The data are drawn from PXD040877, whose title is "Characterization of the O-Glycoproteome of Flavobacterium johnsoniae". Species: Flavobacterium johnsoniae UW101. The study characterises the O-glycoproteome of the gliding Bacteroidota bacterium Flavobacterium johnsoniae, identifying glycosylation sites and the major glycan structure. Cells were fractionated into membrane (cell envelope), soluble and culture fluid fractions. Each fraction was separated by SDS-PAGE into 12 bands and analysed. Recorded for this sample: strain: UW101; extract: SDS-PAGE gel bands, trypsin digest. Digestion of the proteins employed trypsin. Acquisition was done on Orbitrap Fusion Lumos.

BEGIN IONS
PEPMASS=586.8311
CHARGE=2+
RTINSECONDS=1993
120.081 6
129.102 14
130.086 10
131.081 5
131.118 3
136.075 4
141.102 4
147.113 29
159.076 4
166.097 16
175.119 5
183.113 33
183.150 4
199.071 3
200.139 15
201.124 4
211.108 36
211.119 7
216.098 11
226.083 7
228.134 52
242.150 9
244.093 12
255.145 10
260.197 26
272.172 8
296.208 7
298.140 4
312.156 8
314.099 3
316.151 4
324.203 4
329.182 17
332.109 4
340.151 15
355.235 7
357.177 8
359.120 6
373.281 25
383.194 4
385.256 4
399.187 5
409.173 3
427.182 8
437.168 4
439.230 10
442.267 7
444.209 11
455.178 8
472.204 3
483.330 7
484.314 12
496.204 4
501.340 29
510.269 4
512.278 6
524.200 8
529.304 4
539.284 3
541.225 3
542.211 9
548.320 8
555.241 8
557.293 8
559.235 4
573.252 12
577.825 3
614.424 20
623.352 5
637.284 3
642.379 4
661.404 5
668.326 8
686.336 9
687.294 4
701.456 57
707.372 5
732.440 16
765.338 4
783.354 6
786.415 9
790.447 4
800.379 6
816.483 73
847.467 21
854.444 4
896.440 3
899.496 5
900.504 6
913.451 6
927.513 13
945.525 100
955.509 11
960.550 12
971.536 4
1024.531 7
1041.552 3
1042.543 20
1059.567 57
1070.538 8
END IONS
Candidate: LNEDSIQILK (prob. 99%)
Calculated monoisotopic mass: 1171.6449 Da
Mass error: +2.4 ppm
Bond coverage: 9 of 9
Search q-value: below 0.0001
Source protein: ATP phosphoribosyltransferase (hisG, A5FFW6)
Protein positions: 14-23
Neutral mass: 1171.648 Da
Residues the ladder does not order: none
Annotation: 129.102 -> y1-H2O | 130.086 -> y1-NH3 | 147.113 -> y1 | 183.113 -> internal SI-H2O | 200.139 -> a2 | 201.124 -> internal SI | 211.108 -> b2-NH3 | 216.098 -> internal NE-CO | 226.083 -> internal NE-H2O | 228.134 -> b2 | 242.150 -> internal IQ | 244.093 -> internal NE | 260.197 -> y2 | 298.140 -> internal DSI-H2O | 314.099 -> internal EDS-H2O | 316.151 -> internal DSI | 329.182 -> a3 | 332.109 -> internal EDS | 340.151 -> b3-NH3 | 355.235 -> internal IQI | 357.177 -> b3 | 359.120 -> internal NED | 373.281 -> y3 | 442.267 -> internal SIQI | 444.209 -> a4 | 455.178 -> b4-NH3 | 472.204 -> b4 | 483.330 -> y4-H2O | 484.314 -> y4-NH3 | 501.340 -> y4 | 541.225 -> b5-H2O | 542.211 -> b5-NH3 | 559.235 -> b5 | 577.825 -> precursor-H2O^2 | 614.424 -> y5 | 701.456 -> y6 | 783.354 -> b7-NH3 | 800.379 -> b7 | 816.483 -> y7 | 896.440 -> b8-NH3 | 927.513 -> y8-H2O | 945.525 -> y8 | 1041.552 -> y9-H2O | 1042.543 -> y9-NH3 | 1059.567 -> y9